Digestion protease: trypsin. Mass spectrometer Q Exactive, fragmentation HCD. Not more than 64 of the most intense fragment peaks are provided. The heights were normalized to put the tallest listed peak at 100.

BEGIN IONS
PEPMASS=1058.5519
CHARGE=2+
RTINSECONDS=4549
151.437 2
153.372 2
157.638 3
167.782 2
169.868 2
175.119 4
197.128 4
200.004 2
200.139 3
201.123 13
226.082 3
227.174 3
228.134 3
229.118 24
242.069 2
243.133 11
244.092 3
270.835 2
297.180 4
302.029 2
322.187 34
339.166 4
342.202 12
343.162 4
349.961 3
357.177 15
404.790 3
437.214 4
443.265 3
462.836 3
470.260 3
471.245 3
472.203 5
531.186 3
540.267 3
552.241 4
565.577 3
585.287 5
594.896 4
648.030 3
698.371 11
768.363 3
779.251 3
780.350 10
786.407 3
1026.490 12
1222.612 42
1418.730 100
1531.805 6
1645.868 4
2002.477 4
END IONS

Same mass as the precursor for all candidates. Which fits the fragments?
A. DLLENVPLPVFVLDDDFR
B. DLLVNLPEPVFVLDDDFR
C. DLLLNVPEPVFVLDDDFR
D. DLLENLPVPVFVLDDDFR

D (DLLENLPVPVFVLDDDFR).

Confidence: very strong
Assigned peaks: 175.119 is y1 | 197.128 is int(PV) | 200.139 is int(NL-CO) | 201.123 is a2 | 226.082 is int(EN-H2O) | 227.174 is int(LL) | 228.134 is int(NL) | 229.118 is b2 | 243.133 is int(LE) | 244.092 is int(EN) | 322.187 is y2 | 339.166 is int(LEN-H2O) | 342.202 is b3 | 357.177 is int(LEN) | 437.214 is y3 | 443.265 is int(VPVF) | 470.260 is int(LLEN) | 471.245 is b4 | 552.241 is y4 | 585.287 is b5 | 698.371 is b6 | 780.350 is y6 | 1026.490 is y8 | 1222.612 is y10 | 1418.730 is y12 | 1531.805 is y13 | 1645.868 is y14